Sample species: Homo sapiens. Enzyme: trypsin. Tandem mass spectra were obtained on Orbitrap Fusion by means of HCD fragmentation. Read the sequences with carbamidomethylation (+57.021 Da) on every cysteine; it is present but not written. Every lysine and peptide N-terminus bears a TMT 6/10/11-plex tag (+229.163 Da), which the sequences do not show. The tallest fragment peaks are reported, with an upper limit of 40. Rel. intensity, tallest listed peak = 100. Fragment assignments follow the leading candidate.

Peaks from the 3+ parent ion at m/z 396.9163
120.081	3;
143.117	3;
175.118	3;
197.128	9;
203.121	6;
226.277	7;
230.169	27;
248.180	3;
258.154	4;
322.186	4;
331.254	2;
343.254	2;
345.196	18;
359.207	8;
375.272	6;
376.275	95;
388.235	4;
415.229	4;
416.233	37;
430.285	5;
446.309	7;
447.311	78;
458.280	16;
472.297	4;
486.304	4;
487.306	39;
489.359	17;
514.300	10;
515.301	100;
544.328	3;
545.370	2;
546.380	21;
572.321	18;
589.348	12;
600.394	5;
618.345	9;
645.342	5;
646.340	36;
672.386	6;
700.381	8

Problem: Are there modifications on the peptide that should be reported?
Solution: No reportable modification.

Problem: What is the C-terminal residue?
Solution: The residue is lysine (K).

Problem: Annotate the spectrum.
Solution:
- y1, 376.275
- y2, 489.359
- b1, 345.196
- b2, 458.280
- b3, 515.301
- b4, 572.321
- b5, 700.381
- y3-NH3, 600.394
- a2, 430.285
- a3, 487.306
- a4, 544.328
- a5, 672.386
- tag ion, 230.169

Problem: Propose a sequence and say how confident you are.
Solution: DLGGQIK
Assignment confidence: secure, 98%